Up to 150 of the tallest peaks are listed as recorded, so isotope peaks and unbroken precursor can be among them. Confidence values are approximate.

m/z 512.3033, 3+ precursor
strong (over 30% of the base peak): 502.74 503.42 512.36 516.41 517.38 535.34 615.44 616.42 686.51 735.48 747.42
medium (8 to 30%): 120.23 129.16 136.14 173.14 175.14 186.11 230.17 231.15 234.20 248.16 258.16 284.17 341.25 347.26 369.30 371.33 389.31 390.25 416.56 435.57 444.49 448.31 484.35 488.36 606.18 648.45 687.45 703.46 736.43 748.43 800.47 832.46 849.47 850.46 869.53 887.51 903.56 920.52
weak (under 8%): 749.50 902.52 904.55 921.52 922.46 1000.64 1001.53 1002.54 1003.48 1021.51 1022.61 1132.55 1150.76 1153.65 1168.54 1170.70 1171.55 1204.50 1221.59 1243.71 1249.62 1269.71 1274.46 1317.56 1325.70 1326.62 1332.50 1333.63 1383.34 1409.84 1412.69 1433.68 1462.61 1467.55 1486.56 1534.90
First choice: RVIFVANSLSTLSK
Conf.: 0.99
PTMs: none
Chemical formula: C69H119N19O20
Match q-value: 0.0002
From protein: DENN domain-containing protein 2C (Dennd2c, Q6P9P8)
Protein's organism: Mus musculus
Observed mass: 1533.888 Da
Stretches of unproven order: R1-I3, S13-K14
Fragment annotation: 120.23 is imm F, 129.16 is a_1 or y_1-H2O, 234.20 is y_2, 341.25 is a_3, 347.26 is y_3, 369.30 is b_3, 444.49 is b_8(2+), 448.31 is y_4, 488.36 is a_4, 516.41 is b_4, 517.38 is b_4 isotope, 535.34 is y_5, 615.44 is b_5, 648.45 is y_6, 686.51 is b_6, 687.45 is b_6 isotope, 735.48 is y_7, 736.43 is y_7 isotope, 800.47 is b_7, 832.46 is y_8-NH3, 849.47 is y_8, 850.46 is y_8 isotope, 869.53 is b_8-H2O, 887.51 is b_8, 902.52 is y_9-H2O, 903.56 is y_9-NH3, 904.55 is y_9-NH3 isotope, 920.52 is y_9, 921.52 is y_9 isotope, 1000.64 is b_9

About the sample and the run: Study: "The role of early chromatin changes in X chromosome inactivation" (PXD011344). Biological source: Mus musculus. Sample details: strain: TX1072 female embryonic stem cell line or derived clone; material: embryonic stem cell nuclear extract; extract: anti-FLAG immunoprecipitation, on-bead digest. Protease used: trypsin. Precursors were fragmented using HCD; instrument: Orbitrap Fusion. Fragment masses are of low resolution, good to about 0.5 m/z.